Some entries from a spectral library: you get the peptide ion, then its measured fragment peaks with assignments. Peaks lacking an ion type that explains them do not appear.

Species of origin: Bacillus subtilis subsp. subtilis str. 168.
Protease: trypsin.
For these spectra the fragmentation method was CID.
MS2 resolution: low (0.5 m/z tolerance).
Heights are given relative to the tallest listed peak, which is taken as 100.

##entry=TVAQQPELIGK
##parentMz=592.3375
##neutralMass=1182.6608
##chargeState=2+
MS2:
173.14[10] a2,201.12[13] b2,204.13[10] y2
317.18[8] y3,400.31[8] b4,413.22[7] y4-NH3
430.26[5] y4,447.84[7] y8-H2O^2+,456.80[14] y8^2+
492.29[84] y9^2+,510.32[9] b5-H2O,528.27[35] b5
583.05[41] parent-H2O^2+,656.43[88] y6,766.41[6] y7-H2O
784.50[51] y7,867.54[13] b8,912.68[24] y8
962.56[16] b9-H2O,966.61[7] y9-NH3,980.61[40] b9
983.59[100] y9
END
Reliability: very strong, 99%

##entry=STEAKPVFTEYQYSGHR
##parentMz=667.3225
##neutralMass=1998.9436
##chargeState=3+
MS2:
369.30[15] y3,389.20[18] b4,619.37[100] y5
620.37[49] y5 isotope,742.61[87] y12^2+,747.43[75] y6
748.45[33] y6 isotope,773.03[15] b13^2+,806.59[21] y13^2+
842.21[65] y14^2+,860.58[29] b8,897.69[44] y15-H2O^2+
906.67[91] y15^2+,910.48[41] y7,911.59[26] y7 isotope
961.63[17] b9,1090.59[43] b10,1253.78[14] b11
END
Reliability: very strong, 99%

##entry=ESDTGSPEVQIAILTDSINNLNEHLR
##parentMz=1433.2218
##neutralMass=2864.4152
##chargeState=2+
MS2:
554.47[8] y4,668.53[7] y5,895.66[9] y7
902.62[8] b9,1009.71[27] y8,1010.68[8] y8 isotope
1012.57[8] b10-H2O,1122.80[10] y9,1125.64[19] b11-H2O
1143.68[11] b11,1145.56[42] y20^2+,1179.94[8] y21-H2O^2+
1188.98[6] y21^2+,1196.71[15] b12-H2O,1209.76[100] y10
1210.74[35] y10 isotope,1217.46[6] y22^2+,1258.98[12] y23-H2O^2+
1268.05[46] y23^2+,1307.84[7] y11-NH3,1309.88[9] b13-H2O
1324.80[23] y11,1327.82[17] b13,1407.83[9] y12-H2O
1426.07[6] y12,1521.96[9] y13-NH3,1522.83[9] y13-NH3 isotope
1538.96[86] y13,1539.94[37] y13 isotope,1652.06[38] y14
1653.07[13] y14 isotope,1656.99[9] b16,1723.13[48] y15
1724.12[38] y15 isotope,1836.21[11] y16,1837.18[7] y16 isotope
1947.15[9] y17-NH3,1964.33[17] y17,1965.25[17] y17 isotope
END
Reliability: very strong, 99%